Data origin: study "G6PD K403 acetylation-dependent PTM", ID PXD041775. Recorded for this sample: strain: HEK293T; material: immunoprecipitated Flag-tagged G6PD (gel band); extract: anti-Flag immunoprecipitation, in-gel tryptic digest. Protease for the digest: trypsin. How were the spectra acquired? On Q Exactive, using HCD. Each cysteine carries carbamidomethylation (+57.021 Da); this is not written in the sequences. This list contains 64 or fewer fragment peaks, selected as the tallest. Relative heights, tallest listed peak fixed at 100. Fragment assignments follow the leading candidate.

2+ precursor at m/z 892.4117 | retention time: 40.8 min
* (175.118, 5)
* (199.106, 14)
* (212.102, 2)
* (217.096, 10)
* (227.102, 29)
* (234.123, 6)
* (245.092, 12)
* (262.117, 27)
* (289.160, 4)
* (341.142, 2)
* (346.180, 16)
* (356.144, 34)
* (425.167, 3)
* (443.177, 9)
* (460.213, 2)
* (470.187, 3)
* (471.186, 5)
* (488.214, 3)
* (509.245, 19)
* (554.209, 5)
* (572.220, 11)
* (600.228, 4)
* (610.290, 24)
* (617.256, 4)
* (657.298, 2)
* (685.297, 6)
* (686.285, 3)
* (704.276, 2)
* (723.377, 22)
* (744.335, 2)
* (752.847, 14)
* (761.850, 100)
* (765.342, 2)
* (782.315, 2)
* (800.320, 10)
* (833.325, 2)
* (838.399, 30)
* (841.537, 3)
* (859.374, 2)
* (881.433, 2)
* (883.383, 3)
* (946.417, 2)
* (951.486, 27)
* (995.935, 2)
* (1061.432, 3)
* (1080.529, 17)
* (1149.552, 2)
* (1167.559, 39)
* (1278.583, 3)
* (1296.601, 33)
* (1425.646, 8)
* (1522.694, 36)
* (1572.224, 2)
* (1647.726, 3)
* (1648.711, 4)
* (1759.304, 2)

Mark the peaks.
* 175.118 = y1
* 289.160 = y2
* 346.180 = y3
* 509.245 = y4
* 610.290 = y5
* 723.377 = y6
* 838.399 = y7
* 951.486 = y8
* 1080.529 = y9
* 1167.559 = y10
* 1296.601 = y11
* 1425.646 = y12
* 1522.694 = y13
* 761.850 = y13^2+
* 262.117 = b2
* 488.214 = b4
* 617.256 = b5
* 704.276 = b6
* 833.325 = b7
* 946.417 = b8
* 1061.432 = b9
* 1149.552 = y10-H2O
* 1278.583 = y11-H2O
* 752.847 = y13-H2O^2+
* 245.092 = b2-NH3
* 471.186 = b4-NH3
* 600.228 = b5-NH3
* 686.285 = b6-H2O
* 234.123 = a2
* 199.106 = PE-CO internal
* 212.102 = NP internal
* 227.102 = PE internal
* 341.142 = NPE internal
* 356.144 = PEE internal
* 443.177 = PEES internal
* 470.187 = NPEE internal
* 572.220 = PEESE internal
* 685.297 = PEESEL internal

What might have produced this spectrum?
FNPEESELDLTYGNR
Estimated confidence: almost certain, 99%
Alternative assignments: none close

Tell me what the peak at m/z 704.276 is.
That peak, m/z 704.276, is b6: the first 6 residues (FNPEES), charge 1+.